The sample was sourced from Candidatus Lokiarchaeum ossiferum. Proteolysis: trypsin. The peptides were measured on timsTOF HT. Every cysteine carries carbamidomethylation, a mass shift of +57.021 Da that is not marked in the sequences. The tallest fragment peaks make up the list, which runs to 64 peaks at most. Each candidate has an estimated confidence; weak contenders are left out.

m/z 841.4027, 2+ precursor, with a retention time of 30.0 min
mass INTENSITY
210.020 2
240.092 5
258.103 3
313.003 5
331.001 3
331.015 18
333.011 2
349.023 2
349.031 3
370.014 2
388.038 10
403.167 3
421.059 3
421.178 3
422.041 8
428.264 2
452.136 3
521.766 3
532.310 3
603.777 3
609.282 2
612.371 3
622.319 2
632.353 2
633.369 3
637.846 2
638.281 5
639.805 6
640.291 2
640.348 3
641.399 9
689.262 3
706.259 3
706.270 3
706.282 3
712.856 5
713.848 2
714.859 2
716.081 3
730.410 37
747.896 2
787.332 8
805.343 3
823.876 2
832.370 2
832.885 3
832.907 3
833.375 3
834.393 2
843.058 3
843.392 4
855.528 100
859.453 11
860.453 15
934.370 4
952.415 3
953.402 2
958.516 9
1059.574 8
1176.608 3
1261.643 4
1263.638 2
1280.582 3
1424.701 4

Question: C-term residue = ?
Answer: Lysine, symbol K.

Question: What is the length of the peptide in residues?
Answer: Length: 15 residues.

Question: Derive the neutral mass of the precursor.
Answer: Computed: 1680.791 Da. Method: (m/z − 1.00728) × 2.

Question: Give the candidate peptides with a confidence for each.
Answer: EQYSDTVEPTGNLTK
Confidence: 99%

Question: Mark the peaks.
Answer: b3-H2O 403.167, b3 421.178, y10-NH3 2+ 521.766, y5 532.310, y12-H2O 2+ 622.319, y6 633.369, b6-H2O 706.270, y13 2+ 712.856, y7 730.410, b7-H2O 805.343, p-NH3 2+ 832.885, y8 859.453, b8-H2O 934.370, y9 958.516, y10 1059.574, y12 1261.643, y13 1424.701

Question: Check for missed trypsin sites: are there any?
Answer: Zero missed sites.

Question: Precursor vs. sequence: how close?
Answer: +3.9 ppm, based on a calculated m/z of 841.3994.

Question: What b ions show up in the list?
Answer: b3.

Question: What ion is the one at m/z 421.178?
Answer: Peak at m/z 421.178, assigned b3: the first 3 residues (EQY), charge 1+.